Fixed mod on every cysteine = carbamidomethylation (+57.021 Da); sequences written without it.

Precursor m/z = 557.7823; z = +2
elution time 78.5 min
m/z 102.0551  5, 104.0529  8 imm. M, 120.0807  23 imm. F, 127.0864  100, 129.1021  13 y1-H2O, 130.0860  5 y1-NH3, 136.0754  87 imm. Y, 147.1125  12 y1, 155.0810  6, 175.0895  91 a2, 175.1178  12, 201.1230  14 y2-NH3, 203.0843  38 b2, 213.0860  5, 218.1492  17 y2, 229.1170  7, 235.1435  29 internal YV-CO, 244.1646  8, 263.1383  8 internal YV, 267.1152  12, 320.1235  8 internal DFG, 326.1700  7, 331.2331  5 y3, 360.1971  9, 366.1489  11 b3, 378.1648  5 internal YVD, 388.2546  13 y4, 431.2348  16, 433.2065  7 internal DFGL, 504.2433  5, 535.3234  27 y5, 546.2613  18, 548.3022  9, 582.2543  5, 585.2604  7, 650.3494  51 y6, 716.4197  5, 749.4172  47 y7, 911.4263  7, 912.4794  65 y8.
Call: AMYVDFGLAK
Certainty: high
Other candidates: none close
Modified residues: none | Molecular formula: C52H79N11O14S | Calculated mass: 1113.5529 Da | Order not shown by the fragments: A1-M2

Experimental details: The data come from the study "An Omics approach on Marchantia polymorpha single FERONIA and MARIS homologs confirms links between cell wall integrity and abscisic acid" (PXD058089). In terms of species, the sample is from Marchantia polymorpha. Digestion: trypsin. MS2 spectra: HCD, acquired on Q Exactive Plus.